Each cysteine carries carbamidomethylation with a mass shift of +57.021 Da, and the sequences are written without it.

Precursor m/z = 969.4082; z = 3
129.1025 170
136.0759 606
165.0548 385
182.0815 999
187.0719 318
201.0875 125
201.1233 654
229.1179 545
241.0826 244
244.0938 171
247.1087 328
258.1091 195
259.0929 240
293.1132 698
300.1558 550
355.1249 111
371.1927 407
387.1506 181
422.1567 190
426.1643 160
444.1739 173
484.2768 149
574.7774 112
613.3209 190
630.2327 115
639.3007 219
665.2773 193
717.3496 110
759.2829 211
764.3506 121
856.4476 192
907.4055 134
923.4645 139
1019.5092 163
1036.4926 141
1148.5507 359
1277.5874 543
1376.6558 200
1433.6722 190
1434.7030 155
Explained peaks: immonium Y (136.0759), y1 (182.0815), internal EG (187.0719), internal AE (201.0875), a2 (201.1233), b2 (229.1179), internal EE-H2O (241.0826), internal GEG (244.0938), internal AEG (258.1091), internal EE (259.0929), y2-H2O (293.1132), b3 (300.1558), b4 (371.1927), internal AEGE (387.1506), y3-H2O (422.1567), b5 (484.2768), b10(2+) (574.7774), b6 (613.3209), b11(2+) (639.3007), b13(2+) (717.3496), b8 (856.4476), b9 (1019.5092), b10 (1148.5507), b11 (1277.5874), b12 (1376.6558), b13 (1433.6722)
Peptide candidates:
* DLAALEKDYEEVGMDSAEGEGEGAEEY [0.90]
Mass error: +1.9 ppm
Explained intensity: 77%
Backbone bonds with an ion: 12 of 26
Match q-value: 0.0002
Order taken from the database: D1-L2, K7-D8, M14-E26

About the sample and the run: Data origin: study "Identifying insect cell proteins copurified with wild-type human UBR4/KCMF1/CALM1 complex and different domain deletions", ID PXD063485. The origin of the sample is Trichoplusia ni. Protein cleavage by Asp-N. Recorded with HCD fragmentation (instrument: Orbitrap Exploris 480).